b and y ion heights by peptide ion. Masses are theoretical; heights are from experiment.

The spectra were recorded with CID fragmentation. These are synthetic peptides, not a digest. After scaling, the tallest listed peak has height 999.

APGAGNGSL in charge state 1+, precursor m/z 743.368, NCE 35
219.134  7 "y2"
226.119  50 "b3"
276.155  11 "y3"
297.156  106 "b4"
354.177  165 "b5"
390.198  29 "y4"
447.220  154 "y5"
468.220  385 "b6"
518.257  141 "y6"
525.242  231 "b7"
575.278  711 "y7"
612.274  420 "b8"
672.331  999 "y8"

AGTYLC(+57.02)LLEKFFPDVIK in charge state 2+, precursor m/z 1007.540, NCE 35
359.265  187 "y3"
393.177  27 "b4"
474.292  47 "y4"
497.292  35 "y8^2"
506.261  70 "b5"
571.345  632 "y5"
575.302  65 "b10^2"
618.355  112 "y10^2"
648.836  213 "b11^2"
666.292  83 "b6"
718.413  436 "y6"
722.371  67 "b12^2"
754.913  256 "y12^2"
779.376  212 "b7"
811.455  198 "y13^2"
828.411  192 "b14^2"
865.482  614 "y7"
877.945  214 "b15^2"
892.986  369 "y14^2"
934.487  310 "b16^2"
943.510  358 "y15^2"
972.021  362 "y16^2"
993.577  680 "y8"
1021.502  297 "b9"
1122.619  566 "y9"
1149.597  216 "b10"
1235.703  563 "y10"
1296.666  558 "b11"
1348.787  397 "y11"
1443.734  999 "b12"
1508.818  365 "y12"
1540.787  75 "b13"
1621.902  103 "y13"
1655.814  254 "b14"
1754.882  229 "b15"
1784.966  23 "y14"
1867.966  136 "b16"
1886.013  30 "y15"
1943.035  5 "y16"

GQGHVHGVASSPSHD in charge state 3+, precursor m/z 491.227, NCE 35
186.087  49 "b2"
228.098  29 "y4^2"
240.122  4 "b5^2"
243.109  20 "b3"
271.104  32 "y2"
308.651  101 "b6^2"
315.130  16 "y6^2"
337.162  133 "b7^2"
358.136  32 "y3"
380.168  26 "b4"
386.696  760 "b8^2"
422.215  710 "b9^2"
428.693  5 "y9^2"
455.188  222 "y4"
465.731  184 "b10^2"
479.236  999 "b5"
497.223  16 "y10^2"
509.247  159 "b11^2"
542.221  135 "y5"
546.757  84 "y11^2"
557.773  17 "b12^2"
601.289  77 "b13^2"
615.286  48 "y12^2"
616.295  139 "b6"
629.253  332 "y6"
643.797  790 "y13^2"
669.819  26 "b14^2"
673.316  70 "b7"
700.290  501 "y7"
772.385  36 "b8"
799.358  31 "y8"
843.422  28 "b9"
856.380  61 "y9"
993.438  10 "y10"